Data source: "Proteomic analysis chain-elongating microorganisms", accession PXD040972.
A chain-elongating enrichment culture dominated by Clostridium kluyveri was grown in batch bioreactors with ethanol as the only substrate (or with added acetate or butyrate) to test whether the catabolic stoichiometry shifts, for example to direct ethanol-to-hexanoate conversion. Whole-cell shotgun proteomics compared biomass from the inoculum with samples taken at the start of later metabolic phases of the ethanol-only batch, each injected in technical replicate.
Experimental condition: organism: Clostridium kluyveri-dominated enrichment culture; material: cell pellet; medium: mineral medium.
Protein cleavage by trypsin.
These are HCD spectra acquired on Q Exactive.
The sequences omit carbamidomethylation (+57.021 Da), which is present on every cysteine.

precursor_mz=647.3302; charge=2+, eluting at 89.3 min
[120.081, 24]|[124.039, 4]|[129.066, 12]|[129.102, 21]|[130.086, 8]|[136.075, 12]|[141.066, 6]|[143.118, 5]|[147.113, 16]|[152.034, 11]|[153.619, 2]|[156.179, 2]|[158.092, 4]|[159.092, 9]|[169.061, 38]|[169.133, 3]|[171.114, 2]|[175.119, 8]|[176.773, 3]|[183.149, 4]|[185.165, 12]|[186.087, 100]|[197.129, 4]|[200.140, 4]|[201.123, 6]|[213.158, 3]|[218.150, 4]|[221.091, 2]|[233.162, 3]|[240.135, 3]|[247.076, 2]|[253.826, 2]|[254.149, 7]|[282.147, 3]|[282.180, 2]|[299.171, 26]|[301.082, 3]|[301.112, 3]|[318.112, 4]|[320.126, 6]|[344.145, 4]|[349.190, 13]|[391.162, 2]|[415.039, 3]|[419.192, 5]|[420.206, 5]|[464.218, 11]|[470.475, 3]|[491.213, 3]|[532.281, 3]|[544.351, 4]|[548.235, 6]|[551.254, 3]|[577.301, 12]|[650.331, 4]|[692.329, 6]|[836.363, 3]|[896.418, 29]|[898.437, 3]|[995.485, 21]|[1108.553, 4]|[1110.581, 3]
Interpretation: GQIVGFDIDMAK - firm
Modifications: none; Formula: C57H92N14O18S; Precursor error: +1.8 ppm; Share of listed intensity explained: 72%; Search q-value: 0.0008; Measured neutral mass: 1292.646 Da
Identified fragments:
[120.081, 24] immonium F|[124.039, 4] unknown|[129.066, 12] unknown|[129.102, 21] y1-H2O|[130.086, 8] y1-NH3|[136.075, 12] unknown|[141.066, 6] unknown|[143.118, 5] unknown|[147.113, 16] y1|[152.034, 11] unknown|[153.619, 2] unknown|[156.179, 2] unknown|[158.092, 4] a2|[159.092, 9] unknown|[169.061, 38] b2-NH3|[169.133, 3] unknown|[171.114, 2] unknown|[175.119, 8] unknown|[176.773, 3] unknown|[183.149, 4] unknown|[185.165, 12] IV-CO internal|[186.087, 100] b2|[197.129, 4] unknown|[200.140, 4] y2-H2O|[201.123, 6] y2-NH3|[213.158, 3] IV internal|[218.150, 4] y2|[221.091, 2] unknown|[233.162, 3] unknown|[240.135, 3] unknown|[247.076, 2] DM internal|[253.826, 2] unknown|[254.149, 7] unknown|[282.147, 3] b3-NH3|[282.180, 2] unknown|[299.171, 26] b3|[301.082, 3] unknown|[301.112, 3] unknown|[318.112, 4] DMA internal|[320.126, 6] GFD internal|[344.145, 4] DID internal|[349.190, 13] y3|[391.162, 2] unknown|[415.039, 3] unknown|[419.192, 5] VGFD internal|[420.206, 5] y7^2|[464.218, 11] y4|[470.475, 3] unknown|[491.213, 3] FDID internal|[532.281, 3] unknown|[544.351, 4] unknown|[548.235, 6] unknown|[551.254, 3] unknown|[577.301, 12] y5|[650.331, 4] unknown|[692.329, 6] y6|[836.363, 3] unknown|[896.418, 29] y8|[898.437, 3] unknown|[995.485, 21] y9|[1108.553, 4] unknown|[1110.581, 3] unknown